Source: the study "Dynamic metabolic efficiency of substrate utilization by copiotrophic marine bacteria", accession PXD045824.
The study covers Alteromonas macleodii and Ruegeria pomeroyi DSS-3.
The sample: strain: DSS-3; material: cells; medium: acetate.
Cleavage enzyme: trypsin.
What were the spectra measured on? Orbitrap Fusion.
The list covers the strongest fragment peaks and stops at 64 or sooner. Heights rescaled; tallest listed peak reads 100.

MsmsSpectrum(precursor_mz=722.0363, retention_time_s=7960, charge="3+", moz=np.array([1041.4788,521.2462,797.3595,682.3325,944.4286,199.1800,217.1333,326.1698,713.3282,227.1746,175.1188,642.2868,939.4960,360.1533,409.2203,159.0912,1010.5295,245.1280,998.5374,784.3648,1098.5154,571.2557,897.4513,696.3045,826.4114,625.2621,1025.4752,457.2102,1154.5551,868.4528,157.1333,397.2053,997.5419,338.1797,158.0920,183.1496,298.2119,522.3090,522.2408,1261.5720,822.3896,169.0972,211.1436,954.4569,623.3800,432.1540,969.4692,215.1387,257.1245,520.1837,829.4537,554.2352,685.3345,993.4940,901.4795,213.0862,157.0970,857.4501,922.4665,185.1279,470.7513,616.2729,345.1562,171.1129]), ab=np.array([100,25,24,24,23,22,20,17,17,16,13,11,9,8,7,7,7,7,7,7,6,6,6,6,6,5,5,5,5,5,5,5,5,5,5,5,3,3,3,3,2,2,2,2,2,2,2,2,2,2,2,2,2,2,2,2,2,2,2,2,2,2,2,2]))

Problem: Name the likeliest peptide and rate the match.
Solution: LIAPLDMNAAIPFDC[+57.0215]LAYR
Confidence: 99%

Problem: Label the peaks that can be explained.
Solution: 175.1188 (y1 +R); 338.1797 (y2 +Y); 409.2203 (y3 +A); 522.3090 (y4 +L); 682.3325 (y5 +C[+57.0215]); 797.3595 (y6 +D); 944.4286 (y7 +F); 1041.4788 (y8 +P); 521.2462 (y8++); 1154.5551 (y9 +I); 969.4692 (y17++); 227.1746 (b2 +LI); 298.2119 (b3 +A); 623.3800 (b6 +PLD); 868.4528 (b8 +MN); 939.4960 (b9 +A); 1010.5295 (b10 +A); 158.0920 (y1-NH3); 922.4665 (b9-NH3); 993.4940 (b10-NH3); 199.1800 (a2); 157.1333 (int(IA-CO)); 169.0972 (int(AP)); 183.1496 (int(PL-CO)); 185.1279 (int(IA)); 211.1436 (int(PL)); 217.1333 (int(PF-CO)); 245.1280 (int(PF)); 257.1245 (int(NAA)); 326.1698 (int(PLD)); 345.1562 (int(C[+57.0215]LA)); 360.1533 (int(PFD)); 397.2053 (int(APLD)); 432.1540 (int(DMNA)); 457.2102 (int(PLDM)); 520.1837 (int(PFDC[+57.0215])); 571.2557 (int(PLDMN)); 642.2868 (int(PLDMNA))